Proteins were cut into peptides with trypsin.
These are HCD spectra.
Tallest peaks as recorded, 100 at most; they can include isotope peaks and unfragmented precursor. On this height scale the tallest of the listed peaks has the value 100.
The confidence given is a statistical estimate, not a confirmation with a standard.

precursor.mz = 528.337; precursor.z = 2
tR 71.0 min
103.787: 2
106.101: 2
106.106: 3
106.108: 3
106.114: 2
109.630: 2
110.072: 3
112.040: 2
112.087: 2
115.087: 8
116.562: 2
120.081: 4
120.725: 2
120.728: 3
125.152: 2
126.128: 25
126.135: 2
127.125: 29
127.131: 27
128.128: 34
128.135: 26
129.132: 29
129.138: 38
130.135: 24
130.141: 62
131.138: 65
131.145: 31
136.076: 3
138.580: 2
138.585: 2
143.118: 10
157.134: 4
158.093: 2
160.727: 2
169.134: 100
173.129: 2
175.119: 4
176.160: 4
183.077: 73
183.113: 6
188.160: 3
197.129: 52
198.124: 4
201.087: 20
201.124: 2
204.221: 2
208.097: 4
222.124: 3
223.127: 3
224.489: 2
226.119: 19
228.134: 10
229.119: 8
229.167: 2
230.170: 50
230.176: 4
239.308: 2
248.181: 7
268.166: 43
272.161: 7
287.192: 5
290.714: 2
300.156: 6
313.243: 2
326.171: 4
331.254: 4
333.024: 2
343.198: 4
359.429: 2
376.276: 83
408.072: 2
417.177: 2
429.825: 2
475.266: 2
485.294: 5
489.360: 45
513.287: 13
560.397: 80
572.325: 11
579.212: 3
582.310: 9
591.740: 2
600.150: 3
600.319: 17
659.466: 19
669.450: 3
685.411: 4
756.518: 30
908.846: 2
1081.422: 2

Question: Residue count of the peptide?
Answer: It has 8 residues.

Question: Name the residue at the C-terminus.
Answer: Lysine (K)

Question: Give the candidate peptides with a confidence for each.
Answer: [Acetyl]-SAVPVAIK[TMT6plex] (prob. 0.99)

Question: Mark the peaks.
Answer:
126.128 tag reporter
126.135 tag reporter
127.125 tag reporter
127.131 tag reporter
128.128 tag reporter
128.135 tag reporter
129.132 tag reporter
129.138 tag reporter
130.135 tag reporter
130.141 tag reporter
131.138 tag reporter
131.145 tag reporter
169.134 VP-CO internal
183.077 b2-H2O
197.129 VP internal
201.087 b2
230.170 cleaved tag
268.166 AVP internal
272.161 a3
300.156 b3
376.276 y1
489.360 y2
560.397 y3
659.466 y4
756.518 y5

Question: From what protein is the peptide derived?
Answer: Activator protein 4 (crp, Q9V406), residues 2 to 9.

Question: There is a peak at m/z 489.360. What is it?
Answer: m/z 489.360 is identified as y2, representing the last 2 residues (IK), charge 1+.